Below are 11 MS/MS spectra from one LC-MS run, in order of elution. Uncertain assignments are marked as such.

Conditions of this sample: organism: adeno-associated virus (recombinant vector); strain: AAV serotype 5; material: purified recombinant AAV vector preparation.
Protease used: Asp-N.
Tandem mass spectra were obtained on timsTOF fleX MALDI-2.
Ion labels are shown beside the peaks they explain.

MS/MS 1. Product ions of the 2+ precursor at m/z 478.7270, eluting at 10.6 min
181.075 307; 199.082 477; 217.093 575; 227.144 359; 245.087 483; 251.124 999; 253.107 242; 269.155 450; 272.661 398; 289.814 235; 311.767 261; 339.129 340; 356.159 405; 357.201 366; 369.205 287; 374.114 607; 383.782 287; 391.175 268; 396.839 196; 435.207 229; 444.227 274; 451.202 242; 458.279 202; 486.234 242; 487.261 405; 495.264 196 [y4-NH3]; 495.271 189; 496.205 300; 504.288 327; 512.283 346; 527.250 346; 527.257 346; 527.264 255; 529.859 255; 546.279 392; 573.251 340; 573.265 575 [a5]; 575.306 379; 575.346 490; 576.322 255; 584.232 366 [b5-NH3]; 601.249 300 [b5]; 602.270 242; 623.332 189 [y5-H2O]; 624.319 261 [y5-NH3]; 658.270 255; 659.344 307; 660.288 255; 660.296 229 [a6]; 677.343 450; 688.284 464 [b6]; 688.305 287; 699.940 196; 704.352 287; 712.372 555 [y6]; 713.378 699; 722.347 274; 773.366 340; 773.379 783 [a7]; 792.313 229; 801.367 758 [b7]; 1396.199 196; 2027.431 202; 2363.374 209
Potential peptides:
- DEAERSLH | fairly confident
Calculated mass: 955.4359 Da; Error: +3.7 ppm; Share of listed intensity explained: 21%; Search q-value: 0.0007

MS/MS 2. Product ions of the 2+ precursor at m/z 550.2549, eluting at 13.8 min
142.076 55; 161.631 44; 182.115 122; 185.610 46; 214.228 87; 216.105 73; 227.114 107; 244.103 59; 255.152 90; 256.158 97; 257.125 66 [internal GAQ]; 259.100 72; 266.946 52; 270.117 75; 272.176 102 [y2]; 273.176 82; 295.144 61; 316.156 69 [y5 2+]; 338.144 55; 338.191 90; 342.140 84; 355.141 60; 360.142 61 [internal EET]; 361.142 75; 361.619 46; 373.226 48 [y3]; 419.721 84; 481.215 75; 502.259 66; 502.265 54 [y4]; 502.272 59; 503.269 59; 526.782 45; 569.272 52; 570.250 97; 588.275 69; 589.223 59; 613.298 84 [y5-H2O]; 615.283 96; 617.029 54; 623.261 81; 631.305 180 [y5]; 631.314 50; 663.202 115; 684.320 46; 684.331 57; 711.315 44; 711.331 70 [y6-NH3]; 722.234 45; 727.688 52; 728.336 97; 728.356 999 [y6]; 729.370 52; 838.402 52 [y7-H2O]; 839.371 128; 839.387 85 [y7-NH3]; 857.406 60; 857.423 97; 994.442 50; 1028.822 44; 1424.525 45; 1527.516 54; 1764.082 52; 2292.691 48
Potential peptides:
- DGAQPEETPR | confident
Calculated mass: 1098.4942 Da; Error: +1.0 ppm; Share of listed intensity explained: 34%; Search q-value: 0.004

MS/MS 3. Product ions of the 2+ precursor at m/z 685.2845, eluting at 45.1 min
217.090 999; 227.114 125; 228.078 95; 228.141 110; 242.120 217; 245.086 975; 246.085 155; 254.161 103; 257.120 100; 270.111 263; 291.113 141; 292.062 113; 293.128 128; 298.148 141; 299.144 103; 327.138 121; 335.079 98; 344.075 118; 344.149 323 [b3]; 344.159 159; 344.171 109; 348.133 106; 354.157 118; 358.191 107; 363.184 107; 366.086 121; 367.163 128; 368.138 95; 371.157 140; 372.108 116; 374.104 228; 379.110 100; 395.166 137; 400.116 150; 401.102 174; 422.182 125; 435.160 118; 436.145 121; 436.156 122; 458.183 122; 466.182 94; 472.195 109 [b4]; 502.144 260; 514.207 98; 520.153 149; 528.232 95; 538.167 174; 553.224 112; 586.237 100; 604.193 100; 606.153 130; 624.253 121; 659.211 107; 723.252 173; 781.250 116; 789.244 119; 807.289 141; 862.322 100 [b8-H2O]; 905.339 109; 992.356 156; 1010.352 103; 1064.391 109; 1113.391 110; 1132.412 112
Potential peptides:
- DEVQC[+45.9877]TGTEASLA | tentative

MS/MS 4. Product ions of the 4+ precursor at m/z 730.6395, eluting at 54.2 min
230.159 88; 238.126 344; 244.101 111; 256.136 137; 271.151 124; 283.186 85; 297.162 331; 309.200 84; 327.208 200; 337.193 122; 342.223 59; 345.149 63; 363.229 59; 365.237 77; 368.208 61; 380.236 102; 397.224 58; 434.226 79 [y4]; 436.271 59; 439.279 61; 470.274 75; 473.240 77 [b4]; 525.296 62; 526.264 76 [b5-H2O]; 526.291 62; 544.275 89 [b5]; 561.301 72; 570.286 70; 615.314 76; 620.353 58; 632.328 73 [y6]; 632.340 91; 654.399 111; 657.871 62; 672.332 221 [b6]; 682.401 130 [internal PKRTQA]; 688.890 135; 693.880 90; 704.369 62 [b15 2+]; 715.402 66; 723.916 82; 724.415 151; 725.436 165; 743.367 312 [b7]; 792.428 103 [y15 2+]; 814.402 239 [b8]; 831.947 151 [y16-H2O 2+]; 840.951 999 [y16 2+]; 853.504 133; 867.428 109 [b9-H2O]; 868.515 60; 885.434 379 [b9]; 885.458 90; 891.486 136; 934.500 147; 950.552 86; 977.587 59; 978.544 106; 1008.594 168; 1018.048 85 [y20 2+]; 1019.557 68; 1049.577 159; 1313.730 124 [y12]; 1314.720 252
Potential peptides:
- DQTKAQAAAPASVPAQAPKRTQAPTKASE | fairly confident
Calculated mass: 2918.5210 Da; Error: +2.7 ppm; Share of listed intensity explained: 39%; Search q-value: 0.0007

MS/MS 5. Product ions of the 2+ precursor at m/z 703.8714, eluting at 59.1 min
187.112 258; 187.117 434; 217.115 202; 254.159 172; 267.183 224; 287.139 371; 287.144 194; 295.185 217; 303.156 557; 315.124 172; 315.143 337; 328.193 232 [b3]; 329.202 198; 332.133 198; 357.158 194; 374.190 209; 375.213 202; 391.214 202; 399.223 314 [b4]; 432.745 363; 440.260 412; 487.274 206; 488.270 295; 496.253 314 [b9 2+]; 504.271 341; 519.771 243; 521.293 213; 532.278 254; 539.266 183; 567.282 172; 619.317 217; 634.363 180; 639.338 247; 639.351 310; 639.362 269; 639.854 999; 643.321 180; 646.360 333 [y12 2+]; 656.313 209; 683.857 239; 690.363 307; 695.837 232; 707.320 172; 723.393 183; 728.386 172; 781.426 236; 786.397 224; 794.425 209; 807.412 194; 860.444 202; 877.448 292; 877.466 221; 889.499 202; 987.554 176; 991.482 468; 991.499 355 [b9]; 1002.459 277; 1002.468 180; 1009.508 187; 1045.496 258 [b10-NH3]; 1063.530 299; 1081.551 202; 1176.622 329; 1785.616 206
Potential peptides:
- DVLAM[Oxidation]AVKM[Oxidation]ANVL | leaning

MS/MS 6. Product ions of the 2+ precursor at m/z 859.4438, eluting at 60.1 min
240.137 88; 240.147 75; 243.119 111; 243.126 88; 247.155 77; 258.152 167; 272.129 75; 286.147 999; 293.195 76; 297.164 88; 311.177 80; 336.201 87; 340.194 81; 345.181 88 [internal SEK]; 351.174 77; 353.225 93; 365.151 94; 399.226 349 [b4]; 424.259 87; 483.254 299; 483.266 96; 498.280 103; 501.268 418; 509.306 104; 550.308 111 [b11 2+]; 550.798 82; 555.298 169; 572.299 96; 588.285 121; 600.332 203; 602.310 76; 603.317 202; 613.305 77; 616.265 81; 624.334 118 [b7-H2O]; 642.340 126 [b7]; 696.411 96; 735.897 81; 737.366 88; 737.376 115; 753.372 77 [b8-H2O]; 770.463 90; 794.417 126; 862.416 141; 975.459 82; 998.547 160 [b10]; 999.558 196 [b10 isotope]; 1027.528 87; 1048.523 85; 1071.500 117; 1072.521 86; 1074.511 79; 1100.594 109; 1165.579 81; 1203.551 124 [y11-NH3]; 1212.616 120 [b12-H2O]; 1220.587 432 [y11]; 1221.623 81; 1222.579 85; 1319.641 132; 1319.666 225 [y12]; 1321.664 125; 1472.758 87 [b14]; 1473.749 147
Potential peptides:
- DGLLVGSEKVTMQNLN | fairly confident
Calculated mass: 1716.8716 Da; Error: +0.8 ppm; Share of listed intensity explained: 25%; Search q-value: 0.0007

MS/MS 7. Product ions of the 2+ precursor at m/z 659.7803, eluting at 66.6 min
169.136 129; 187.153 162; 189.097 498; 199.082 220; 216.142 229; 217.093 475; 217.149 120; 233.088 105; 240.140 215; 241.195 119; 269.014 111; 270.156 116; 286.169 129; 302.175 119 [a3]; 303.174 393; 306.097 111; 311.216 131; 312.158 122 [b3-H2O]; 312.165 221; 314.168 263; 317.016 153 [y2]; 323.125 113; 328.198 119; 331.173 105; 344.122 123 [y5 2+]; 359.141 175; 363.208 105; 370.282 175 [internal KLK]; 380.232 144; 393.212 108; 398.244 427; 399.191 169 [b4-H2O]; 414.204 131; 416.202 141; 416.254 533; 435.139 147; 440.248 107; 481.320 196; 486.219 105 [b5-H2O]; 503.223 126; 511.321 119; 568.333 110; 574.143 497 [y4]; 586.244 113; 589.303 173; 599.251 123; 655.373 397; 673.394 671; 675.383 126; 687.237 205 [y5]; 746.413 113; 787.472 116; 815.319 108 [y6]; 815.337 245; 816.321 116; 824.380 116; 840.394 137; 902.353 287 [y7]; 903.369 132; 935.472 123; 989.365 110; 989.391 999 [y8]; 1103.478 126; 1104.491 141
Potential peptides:
- DTISSKLKEC[+45.9877]C[+45.9877] | fairly confident

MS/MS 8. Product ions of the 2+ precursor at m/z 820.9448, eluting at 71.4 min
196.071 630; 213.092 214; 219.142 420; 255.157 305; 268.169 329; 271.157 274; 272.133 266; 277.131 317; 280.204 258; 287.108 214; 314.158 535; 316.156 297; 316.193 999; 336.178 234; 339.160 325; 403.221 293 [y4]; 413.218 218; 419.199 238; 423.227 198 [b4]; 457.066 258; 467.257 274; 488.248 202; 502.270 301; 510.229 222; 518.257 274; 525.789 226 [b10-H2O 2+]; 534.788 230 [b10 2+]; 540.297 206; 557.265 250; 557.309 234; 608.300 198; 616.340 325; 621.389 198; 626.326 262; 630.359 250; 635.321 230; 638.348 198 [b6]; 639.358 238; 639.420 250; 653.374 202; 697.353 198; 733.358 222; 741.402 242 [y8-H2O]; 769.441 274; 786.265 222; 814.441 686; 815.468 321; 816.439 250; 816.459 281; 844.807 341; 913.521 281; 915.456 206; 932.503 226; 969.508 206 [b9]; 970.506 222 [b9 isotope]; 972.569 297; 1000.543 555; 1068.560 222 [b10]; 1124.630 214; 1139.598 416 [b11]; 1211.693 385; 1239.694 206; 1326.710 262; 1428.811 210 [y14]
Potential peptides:
- DPIPKSPFSVAVSPSL | fairly confident
Calculated mass: 1639.8821 Da; Error: -4.3 ppm; Share of listed intensity explained: 14%; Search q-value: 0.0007

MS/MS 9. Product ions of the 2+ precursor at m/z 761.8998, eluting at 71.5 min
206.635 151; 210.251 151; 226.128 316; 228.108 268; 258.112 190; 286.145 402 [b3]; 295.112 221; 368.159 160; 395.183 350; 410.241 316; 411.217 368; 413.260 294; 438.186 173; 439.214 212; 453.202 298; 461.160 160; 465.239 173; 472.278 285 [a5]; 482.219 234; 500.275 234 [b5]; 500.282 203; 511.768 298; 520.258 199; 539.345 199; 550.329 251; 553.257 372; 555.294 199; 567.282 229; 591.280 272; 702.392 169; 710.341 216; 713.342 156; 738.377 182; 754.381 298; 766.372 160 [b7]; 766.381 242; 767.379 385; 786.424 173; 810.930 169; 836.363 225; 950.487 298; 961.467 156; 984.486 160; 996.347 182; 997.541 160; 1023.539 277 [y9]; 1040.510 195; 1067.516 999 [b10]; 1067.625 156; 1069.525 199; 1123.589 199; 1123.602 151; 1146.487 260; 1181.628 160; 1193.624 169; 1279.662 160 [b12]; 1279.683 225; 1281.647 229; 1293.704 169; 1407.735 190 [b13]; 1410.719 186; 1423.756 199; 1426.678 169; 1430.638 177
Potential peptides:
- DGLLTEHGPFLVQP | fairly confident
Calculated mass: 1521.7827 Da; Error: +1.5 ppm; Share of listed intensity explained: 18%; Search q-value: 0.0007

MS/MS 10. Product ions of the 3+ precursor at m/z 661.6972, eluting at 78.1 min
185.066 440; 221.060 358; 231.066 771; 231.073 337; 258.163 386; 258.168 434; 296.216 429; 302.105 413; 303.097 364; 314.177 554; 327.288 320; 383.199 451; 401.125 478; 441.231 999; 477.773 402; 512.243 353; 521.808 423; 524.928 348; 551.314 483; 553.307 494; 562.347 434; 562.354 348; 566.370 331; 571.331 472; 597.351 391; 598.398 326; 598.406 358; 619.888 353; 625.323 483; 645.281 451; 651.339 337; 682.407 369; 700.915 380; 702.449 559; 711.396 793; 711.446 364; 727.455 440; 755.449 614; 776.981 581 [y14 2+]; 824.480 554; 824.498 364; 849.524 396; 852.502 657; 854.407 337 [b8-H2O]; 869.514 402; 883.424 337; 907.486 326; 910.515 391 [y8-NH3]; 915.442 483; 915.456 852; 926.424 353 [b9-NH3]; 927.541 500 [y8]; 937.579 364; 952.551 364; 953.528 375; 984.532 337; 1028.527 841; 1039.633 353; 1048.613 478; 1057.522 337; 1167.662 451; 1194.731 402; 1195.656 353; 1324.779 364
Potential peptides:
- DDAELATRALPELTKLLN | doubtful
- DDAELATRAIPELTKLLN | doubtful
Mass alone cannot separate the I and L versions.

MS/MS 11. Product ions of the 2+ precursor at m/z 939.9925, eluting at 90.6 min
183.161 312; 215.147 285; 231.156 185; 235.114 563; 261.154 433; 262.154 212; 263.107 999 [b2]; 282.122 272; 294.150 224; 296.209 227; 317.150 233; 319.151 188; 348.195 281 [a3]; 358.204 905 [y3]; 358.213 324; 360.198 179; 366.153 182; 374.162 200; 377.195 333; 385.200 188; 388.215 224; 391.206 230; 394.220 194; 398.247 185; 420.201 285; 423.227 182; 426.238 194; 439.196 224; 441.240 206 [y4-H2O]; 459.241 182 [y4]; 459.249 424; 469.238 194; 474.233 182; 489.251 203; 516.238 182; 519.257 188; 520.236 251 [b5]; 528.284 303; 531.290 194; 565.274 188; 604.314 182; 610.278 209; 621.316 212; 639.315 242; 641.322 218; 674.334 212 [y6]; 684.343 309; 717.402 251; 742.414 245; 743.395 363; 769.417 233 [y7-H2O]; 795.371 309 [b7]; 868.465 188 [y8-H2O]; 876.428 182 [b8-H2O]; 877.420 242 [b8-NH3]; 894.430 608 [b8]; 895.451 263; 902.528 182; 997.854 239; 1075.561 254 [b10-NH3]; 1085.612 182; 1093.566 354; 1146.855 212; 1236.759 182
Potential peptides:
- DFLSGFQVVVLTNTPLE | fairly confident
Calculated mass: 1877.9775 Da; Error: -3.7 ppm; Share of listed intensity explained: 29%; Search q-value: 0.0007